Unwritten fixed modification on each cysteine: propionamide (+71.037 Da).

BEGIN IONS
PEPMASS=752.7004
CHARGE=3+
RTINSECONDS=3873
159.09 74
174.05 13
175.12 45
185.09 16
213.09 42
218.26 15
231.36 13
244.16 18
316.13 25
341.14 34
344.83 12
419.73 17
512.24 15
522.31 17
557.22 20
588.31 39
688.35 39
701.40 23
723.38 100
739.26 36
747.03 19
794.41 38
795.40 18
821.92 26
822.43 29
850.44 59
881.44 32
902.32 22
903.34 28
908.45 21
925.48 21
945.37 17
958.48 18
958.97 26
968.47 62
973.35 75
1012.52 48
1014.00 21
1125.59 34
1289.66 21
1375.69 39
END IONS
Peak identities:
175.12 y1
588.31 y5
701.40 y6
419.73 y7(2+)
925.48 y8
1012.52 y9
1125.59 y10
1375.69 y12
688.35 y12(2+)
821.92 y15(2+)
850.44 y16(2+)
958.48 y18(2+)
213.09 b2
341.14 b3
557.22 b5
908.45 y8-NH3
1014.00 y19-NH3(2+)
968.47 b19-NH3(2+)
185.09 a2
747.03 p-NH3(3+)
822.43 y15(2+) 13C
Hits: {"PDQTDGPGLSYLSSHIANVER": "high"}
Calculated mass: 2255.0818 Da
Error: -1.1 ppm
Share of listed intensity explained: 52%
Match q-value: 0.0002
Protein: Gelsolin (GSN, Q3SX14)
Location: 348-368
Protein's organism: Bos taurus
Order not fixed by the main ion series: P1-D2, T4-D5, P7-L9, S10-Y11, A17-E20

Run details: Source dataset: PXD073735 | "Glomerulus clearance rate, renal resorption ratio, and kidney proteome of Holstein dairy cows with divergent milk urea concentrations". The origin of the sample is Bos taurus. Digestion protease: trypsin. Instrument = Q Exactive HF.